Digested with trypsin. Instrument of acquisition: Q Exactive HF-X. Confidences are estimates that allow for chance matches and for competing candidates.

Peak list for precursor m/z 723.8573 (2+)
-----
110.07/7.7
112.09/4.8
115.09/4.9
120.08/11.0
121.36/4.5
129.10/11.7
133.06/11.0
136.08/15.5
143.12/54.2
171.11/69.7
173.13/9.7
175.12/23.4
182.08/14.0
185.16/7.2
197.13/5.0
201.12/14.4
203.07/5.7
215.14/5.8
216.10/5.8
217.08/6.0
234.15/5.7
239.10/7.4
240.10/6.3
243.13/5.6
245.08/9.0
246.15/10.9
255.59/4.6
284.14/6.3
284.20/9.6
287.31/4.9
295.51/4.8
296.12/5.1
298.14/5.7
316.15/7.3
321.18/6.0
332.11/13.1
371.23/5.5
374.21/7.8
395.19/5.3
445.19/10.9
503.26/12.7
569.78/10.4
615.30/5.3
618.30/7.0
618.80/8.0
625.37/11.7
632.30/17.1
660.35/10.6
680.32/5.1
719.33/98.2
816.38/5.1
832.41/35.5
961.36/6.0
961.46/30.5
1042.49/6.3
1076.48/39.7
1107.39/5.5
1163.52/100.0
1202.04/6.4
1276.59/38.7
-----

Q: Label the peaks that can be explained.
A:
imm(R-NH3) 112.09
a2 143.12
b2 171.11
internal LS-CO 173.13
y1 175.12
internal LS 201.12
internal SD 203.07
internal EI-CO 215.14
internal SE 217.08
internal EI 243.13
internal DE 245.08
y2 246.15
b3 284.20
internal LSD-H2O 298.14
internal LSD 316.15
internal SDE 332.11
b4 371.23
y3 374.21
internal LSDE 445.19
y4 503.26
b6 615.30
y5 632.30
y6 719.33
y7 832.41
y8 961.46
y9 1076.48
y10 1163.52
y11 1276.59

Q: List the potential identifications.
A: AVLSDEISEEQAR
Est. probability: 99%

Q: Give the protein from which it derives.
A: Ribonuclease VapC1 (vapC1, P9WFC1, Mycobacterium tuberculosis), residues 51 to 63.